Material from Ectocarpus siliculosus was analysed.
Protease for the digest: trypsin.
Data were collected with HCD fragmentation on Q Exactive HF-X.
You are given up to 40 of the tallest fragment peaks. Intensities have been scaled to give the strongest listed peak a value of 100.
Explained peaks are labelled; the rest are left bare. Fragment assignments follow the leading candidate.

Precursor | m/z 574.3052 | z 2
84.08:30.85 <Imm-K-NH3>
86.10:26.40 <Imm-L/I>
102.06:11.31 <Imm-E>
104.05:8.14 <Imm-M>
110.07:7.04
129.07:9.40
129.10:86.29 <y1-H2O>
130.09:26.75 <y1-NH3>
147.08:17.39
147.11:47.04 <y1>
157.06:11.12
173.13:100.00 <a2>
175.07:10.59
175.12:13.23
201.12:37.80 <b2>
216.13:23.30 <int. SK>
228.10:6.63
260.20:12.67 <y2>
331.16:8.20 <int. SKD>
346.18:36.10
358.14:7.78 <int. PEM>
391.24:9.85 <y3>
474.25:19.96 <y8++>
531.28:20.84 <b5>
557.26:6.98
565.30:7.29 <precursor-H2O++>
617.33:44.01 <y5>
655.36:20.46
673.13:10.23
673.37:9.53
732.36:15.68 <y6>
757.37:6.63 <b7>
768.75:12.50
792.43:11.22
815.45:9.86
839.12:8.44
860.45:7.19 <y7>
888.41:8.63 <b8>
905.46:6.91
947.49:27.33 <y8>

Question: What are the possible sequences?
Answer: {"SLSKDPEMLK": 0.99}

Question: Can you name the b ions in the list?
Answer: b2, b5, b7 and b8.